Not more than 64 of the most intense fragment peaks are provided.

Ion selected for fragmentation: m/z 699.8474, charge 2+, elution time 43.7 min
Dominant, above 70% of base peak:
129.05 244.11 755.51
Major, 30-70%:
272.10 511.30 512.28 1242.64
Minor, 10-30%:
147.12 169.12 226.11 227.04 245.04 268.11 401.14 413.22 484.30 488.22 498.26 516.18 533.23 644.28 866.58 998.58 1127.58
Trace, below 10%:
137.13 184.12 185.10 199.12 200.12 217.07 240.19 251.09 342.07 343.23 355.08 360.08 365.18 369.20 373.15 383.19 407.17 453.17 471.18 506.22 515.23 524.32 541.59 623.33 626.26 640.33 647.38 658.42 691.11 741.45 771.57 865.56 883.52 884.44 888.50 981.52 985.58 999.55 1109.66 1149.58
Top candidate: [+57.0215]-VDEDQPFPAVPK, 0.80
Fragment matches:
  129.05 a1
  244.11 a2 or y2
  755.51 y7
  272.10 b2
  511.30 y5
  1242.64 y11
  401.14 b3
  644.28 b5
  516.18 b4
  1127.58 y10
  998.58 y9
  226.11 y2-18
  498.26 b4-18
  488.22 a4
  147.12 y1
  883.52 y8
  373.15 a3
  343.23 y3
  626.26 b5-18
  999.55 y9 isotope
  865.56 y8-18
  888.50 b7
  658.42 y6
  884.44 y8 isotope
  640.33 y6-18
  1109.66 y10-18
  985.58 b8
  741.45 b6
  383.19 b3-18
  981.52 y9-17

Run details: The sample was prepared from Homo sapiens. Conditions of this sample: strain: HEK293 Flp-In T-REx; material: whole cell lysate; medium: SILAC DMEM high glucose with 10% dialyzed FBS; time: 72 h after siRNA transfection; silac mix: TRABD siRNA versus non-targeting siRNA. Digestion: trypsin. These are HCD spectra acquired on Orbitrap Ascend. Fragments were measured at unit resolution, so match them within 0.5 m/z.